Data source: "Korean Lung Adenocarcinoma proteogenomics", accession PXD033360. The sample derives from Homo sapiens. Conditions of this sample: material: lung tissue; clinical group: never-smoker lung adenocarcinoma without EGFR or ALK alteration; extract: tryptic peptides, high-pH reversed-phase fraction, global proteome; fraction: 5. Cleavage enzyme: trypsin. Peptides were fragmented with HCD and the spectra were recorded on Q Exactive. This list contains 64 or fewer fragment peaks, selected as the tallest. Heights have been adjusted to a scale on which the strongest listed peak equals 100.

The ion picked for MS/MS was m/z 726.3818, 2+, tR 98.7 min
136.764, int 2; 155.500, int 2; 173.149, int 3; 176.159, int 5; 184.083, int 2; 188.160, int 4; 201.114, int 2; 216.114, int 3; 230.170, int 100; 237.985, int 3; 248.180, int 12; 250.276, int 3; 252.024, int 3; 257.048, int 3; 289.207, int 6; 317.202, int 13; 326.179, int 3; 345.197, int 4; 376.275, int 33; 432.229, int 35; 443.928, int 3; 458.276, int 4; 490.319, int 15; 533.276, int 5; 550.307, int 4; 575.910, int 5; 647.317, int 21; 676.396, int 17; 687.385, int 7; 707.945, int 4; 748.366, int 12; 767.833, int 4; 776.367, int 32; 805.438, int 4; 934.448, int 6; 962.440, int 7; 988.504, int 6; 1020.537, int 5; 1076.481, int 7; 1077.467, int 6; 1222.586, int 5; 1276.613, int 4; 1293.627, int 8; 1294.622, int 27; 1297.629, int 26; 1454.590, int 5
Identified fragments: 376.275: y1 +K[+229.1629], 490.319: y2 +N, 676.396: y3 +W, 805.438: y4 +E, 1020.537: y6 +TN, 317.202: b1 +[+229.1629]-S, 432.229: b2 +D, 533.276: b3 +T, 647.317: b4 +N, 776.367: b5 +E, 962.440: b6 +W, 1076.481: b7 +N, 289.207: a1, 748.366: a5, 934.448: a6, 230.170: tag ion
Call: [+229.1629]-SDTNEWNK[+229.1629] [firm, 99%]
Mods: a TMT 6/10/11-plex tag on the N-terminus and a TMT 6/10/11-plex tag on K8
Chemical formula: C57[13C]8H100N14[15N]2O21
Theoretical neutral mass: 1450.7458 Da
Backbone bonds with an ion: 7 of 7
Observed mass: 1450.749 Da
Order taken from the database: none